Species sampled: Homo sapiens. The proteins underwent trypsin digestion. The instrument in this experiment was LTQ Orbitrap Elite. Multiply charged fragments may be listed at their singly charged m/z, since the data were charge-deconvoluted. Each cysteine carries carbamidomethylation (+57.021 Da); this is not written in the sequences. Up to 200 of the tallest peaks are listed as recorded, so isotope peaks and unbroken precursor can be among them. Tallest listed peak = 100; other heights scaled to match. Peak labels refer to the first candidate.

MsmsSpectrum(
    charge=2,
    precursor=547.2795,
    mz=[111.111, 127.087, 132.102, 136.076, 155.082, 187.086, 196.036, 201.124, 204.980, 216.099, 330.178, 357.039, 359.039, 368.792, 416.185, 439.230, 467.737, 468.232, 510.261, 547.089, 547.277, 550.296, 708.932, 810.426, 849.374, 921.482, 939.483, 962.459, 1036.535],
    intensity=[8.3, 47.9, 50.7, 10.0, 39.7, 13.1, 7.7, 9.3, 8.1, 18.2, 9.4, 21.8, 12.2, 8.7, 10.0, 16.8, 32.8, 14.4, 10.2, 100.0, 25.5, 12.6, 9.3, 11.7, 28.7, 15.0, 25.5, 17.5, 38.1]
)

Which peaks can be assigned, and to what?
132.102 y1 +L, 810.426 y7, 939.483 y8 +E, 1036.535 y9 +P, 155.082 b2 +GP, 849.374 b8, 962.459 b9 +I, 921.482 y8-18, 416.185 b8-18^2, 127.087 a2, 547.277 p^2

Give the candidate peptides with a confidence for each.
GPEEEHLGIL 99%

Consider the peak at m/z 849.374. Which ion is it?
It is b8 at m/z 849.374: the first 8 residues (GPEEEHLG), charge 1+.